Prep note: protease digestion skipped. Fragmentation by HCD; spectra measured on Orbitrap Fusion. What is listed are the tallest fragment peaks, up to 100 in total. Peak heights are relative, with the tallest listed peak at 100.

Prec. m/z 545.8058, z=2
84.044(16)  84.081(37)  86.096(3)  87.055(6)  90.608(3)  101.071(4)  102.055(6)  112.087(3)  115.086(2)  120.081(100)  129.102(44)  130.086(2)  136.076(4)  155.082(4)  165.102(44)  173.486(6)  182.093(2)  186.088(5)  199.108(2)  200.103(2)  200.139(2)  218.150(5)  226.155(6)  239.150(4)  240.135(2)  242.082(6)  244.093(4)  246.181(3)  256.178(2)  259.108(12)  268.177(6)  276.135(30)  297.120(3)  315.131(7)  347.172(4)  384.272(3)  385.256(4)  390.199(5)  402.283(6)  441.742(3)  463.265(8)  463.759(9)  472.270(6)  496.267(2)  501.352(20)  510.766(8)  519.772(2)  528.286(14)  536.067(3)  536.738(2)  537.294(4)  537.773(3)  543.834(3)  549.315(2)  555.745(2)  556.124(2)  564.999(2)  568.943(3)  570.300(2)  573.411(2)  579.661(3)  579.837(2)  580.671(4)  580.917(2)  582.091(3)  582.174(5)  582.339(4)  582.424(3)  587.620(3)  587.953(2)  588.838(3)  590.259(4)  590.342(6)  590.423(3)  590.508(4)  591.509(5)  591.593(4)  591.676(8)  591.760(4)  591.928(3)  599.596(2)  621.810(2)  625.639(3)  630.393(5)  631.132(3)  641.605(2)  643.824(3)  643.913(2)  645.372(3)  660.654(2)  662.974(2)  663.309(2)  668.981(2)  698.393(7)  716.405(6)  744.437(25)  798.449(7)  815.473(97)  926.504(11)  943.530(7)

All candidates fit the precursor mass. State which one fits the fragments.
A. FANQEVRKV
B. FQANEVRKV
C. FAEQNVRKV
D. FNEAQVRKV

FQANEVRKV, labeled B. A count of matched b and y ions gives 7 for A, 11 for B, 6 for C and 6 for D.

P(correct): 99%
Interpreted peaks:
| m/z | ion |
|---|---|
| 246.181 | y2 |
| 402.283 | y3 |
| 501.352 | y4 |
| 630.393 | y5 |
| 744.437 | y6 |
| 815.473 | y7 |
| 943.530 | y8 |
| 472.270 | y8++ |
| 276.135 | b2 |
| 347.172 | b3 |
| 590.259 | b5 |
| 384.272 | y3-H2O |
| 385.256 | y3-NH3 |
| 798.449 | y7-NH3 |
| 926.504 | y8-NH3 |
| 463.265 | y8-H2O++ |
| 463.759 | y8-NH3++ |
| 259.108 | b2-NH3 |
| 537.294 | parent-NH3++ |
| 186.088 | internal AN |
| 200.103 | internal QA |
| 244.093 | internal NE |
| 256.178 | internal VR |
| 297.120 | internal ANE-H2O |
| 315.131 | internal ANE |
| 84.044 | imm(E-H2O) |
| 84.081 | imm(K-NH3) |
| 87.055 | imm(N) |
| 101.071 | imm(Q) |
| 102.055 | imm(E) |
| 112.087 | imm(R-NH3) |
| 120.081 | imm(F) |